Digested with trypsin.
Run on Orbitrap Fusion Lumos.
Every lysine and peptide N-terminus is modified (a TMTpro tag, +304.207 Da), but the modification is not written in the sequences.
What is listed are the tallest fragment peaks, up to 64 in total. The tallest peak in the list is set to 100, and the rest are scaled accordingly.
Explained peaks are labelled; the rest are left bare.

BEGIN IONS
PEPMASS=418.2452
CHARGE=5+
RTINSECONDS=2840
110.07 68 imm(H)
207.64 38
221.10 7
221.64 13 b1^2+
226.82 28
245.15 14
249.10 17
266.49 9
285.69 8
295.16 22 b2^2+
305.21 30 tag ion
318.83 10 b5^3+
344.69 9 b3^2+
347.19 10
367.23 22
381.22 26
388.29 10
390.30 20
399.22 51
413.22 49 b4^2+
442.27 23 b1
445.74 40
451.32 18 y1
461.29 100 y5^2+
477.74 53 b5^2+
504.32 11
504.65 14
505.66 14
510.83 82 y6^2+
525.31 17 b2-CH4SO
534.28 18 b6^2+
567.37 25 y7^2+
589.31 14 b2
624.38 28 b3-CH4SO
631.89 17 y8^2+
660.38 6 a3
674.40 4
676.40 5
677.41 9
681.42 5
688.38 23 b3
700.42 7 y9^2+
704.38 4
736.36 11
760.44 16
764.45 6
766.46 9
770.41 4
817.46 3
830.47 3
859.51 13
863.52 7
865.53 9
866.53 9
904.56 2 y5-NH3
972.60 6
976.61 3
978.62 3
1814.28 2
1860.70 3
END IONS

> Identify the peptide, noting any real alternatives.
HM[+15.9949]VHELVSNLRK
Probability: 99%

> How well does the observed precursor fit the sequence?
By calculation the m/z is 418.2466, which means an error of -3.4 ppm.

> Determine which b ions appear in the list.
b1, b2, b3, b4, b5 and b6.

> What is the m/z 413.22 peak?
The ion observed at m/z 413.22 is b4^2+. It represents the first 4 residues (HMVH), charge 2+.